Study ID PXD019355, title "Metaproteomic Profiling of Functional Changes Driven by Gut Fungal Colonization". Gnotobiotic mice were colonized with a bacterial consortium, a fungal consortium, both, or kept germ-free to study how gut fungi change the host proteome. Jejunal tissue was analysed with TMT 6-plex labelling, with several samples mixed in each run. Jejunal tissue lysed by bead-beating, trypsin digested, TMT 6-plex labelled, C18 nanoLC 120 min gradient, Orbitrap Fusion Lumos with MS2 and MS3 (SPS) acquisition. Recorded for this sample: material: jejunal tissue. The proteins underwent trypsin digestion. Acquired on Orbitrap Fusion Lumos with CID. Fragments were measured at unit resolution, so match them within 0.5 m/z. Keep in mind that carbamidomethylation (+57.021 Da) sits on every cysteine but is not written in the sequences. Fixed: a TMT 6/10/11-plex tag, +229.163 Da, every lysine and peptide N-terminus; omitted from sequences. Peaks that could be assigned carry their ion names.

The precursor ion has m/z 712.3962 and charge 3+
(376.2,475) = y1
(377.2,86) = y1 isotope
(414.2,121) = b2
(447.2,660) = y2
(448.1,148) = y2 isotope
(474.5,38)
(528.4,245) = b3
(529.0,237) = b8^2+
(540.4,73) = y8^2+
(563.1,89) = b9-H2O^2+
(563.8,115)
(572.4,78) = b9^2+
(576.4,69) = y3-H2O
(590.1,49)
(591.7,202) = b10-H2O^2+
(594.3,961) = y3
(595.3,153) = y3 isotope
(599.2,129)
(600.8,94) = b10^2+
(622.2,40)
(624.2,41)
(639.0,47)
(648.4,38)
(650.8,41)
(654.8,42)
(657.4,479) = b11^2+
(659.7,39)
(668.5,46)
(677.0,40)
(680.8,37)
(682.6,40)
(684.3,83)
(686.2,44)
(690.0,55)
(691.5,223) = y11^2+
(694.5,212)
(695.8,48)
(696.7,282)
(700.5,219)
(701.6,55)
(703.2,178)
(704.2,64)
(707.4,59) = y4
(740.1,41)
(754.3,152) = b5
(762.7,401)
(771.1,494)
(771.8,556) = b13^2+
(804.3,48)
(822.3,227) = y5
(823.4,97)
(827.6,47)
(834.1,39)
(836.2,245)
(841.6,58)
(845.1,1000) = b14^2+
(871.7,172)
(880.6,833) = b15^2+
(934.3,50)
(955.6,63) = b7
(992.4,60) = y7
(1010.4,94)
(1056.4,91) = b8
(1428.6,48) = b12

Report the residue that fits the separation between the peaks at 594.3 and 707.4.
The residue matching the gap of 113.1 is leucine or isoleucine (L/I), residue mass 113.1.

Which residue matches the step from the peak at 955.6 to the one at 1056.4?
That is a gap of 100.8, so it matches threonine (T) (residue mass 101.0).

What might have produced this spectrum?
{"ALNPESNTSGLDIFAK": 0.99}

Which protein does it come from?
Chloride intracellular channel protein 1 (Clic1, Q9Z1Q5), residues 98 to 113.